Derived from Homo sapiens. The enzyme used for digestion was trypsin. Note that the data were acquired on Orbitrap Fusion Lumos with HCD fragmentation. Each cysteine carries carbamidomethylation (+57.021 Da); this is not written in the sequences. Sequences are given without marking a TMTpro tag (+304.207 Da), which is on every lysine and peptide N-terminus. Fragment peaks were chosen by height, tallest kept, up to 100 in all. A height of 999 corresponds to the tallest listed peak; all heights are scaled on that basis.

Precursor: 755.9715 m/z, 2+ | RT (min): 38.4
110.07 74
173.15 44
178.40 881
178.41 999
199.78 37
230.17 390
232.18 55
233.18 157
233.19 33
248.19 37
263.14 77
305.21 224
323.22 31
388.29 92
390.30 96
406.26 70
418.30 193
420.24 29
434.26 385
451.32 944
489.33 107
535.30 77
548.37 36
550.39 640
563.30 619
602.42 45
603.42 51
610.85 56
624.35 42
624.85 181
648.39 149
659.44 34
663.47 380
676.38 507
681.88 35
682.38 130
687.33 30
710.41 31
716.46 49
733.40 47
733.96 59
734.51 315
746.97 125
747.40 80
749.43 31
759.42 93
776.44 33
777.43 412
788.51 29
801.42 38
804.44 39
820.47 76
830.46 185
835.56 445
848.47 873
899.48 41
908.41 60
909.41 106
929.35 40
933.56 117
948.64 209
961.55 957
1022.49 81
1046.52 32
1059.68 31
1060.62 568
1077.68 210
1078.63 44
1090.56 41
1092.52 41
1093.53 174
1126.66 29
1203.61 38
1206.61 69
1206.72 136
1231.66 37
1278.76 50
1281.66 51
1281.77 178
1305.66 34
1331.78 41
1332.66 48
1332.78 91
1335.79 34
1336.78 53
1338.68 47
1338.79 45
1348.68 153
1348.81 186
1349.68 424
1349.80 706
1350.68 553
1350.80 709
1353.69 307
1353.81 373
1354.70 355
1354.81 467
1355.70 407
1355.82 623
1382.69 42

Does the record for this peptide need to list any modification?
No, none.

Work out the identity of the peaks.
961.55  b6
451.32  y1
848.47  b5
550.39  y2
563.30  b2
1060.62  b7
676.38  b3
835.56  y5
777.43  b4
434.26  b1
663.47  y3
734.51  y4
305.21  cleaved tag
1077.68  y7
948.64  y6
830.46  b5-H2O
648.39  a3
746.97  p-H2O^2
933.56  a6
759.42  b4-H2O
535.30  a2
820.47  a5
406.26  a1
749.43  a4
1059.68  y7-H2O

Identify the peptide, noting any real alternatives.
- EEITAIVK, 0.99